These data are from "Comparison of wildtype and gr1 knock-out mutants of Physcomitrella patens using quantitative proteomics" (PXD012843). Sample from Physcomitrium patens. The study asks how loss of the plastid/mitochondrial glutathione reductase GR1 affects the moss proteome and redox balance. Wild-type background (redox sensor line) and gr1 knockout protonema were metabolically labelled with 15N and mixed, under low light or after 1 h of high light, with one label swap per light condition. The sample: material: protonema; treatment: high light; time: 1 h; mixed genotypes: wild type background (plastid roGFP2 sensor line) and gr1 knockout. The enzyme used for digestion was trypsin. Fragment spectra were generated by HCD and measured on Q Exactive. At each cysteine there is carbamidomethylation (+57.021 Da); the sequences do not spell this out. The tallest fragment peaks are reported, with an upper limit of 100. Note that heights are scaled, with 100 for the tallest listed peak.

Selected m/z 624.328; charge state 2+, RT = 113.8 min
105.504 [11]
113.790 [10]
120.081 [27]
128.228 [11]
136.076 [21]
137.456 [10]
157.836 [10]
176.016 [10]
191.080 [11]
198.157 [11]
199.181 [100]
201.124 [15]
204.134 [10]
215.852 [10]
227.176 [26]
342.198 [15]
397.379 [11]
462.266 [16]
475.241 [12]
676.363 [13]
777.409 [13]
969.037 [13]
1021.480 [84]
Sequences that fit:
1) LIDETVDSLSR	confident
Chemical formula: C52H90N14O21
Calculated monoisotopic mass: 1246.6405 Da
Explained intensity: 60%
Cleavages seen: 5 of 10
Organism: Physcomitrium patens
Measured neutral mass: 1246.641 Da
Peak assignments:
ion	m/z
a2	199.181
internal TV	201.124
b2	227.176
b3	342.198
y4	462.266
y6	676.363
y7	777.409
y9	1021.480